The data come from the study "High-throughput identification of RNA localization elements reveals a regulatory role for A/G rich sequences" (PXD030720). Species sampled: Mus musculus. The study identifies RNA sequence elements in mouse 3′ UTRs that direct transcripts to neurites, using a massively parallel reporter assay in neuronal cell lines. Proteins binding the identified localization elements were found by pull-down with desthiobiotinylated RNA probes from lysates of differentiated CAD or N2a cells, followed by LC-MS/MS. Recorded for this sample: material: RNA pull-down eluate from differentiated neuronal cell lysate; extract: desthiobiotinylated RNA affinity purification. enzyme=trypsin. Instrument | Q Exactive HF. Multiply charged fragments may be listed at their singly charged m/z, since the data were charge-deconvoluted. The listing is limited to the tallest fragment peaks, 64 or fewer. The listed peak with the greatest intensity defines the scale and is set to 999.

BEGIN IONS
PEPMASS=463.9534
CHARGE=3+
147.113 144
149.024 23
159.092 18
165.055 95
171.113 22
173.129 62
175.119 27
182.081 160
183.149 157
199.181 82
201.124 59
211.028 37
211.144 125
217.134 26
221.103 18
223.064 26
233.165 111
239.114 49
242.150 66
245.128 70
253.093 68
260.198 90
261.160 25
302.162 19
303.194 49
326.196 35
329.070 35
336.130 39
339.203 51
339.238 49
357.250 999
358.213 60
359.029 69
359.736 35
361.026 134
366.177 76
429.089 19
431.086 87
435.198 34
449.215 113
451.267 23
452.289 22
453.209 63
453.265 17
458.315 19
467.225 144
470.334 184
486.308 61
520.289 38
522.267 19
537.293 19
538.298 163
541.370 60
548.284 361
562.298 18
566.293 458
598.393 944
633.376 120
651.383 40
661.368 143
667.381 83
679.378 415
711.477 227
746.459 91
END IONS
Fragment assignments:
147.113	y1 +K
260.198	y2 +L
357.250	y3 +P
470.334	y4 +L
541.370	y5 +A
598.393	y6 +G
711.477	y7 +L
366.177	b3 +IDH
467.225	b4 +T
566.293	b5 +V
679.378	b6 +L
339.238	y3-H2O
449.215	b4-H2O
548.284	b5-H2O
661.368	b6-H2O
201.124	a2
538.298	a5
651.383	a6
171.113	int(LG)
183.149	int(LP-CO)
211.144	int(LP)
221.103	int(HT-H2O)
239.114	int(HT)
242.150	int(LGA)
253.093	int(DH)
339.203	int(GALP)
451.267	int(HTVL)
453.209	int(DHTV)
Peptide call: IDHTVLLGALPLK
Reliability: almost certain, 99%
Backbone bonds with an ion: 10 of 12
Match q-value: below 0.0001
Protein's organism: Mus musculus
Order not shown by the fragments: I1-H3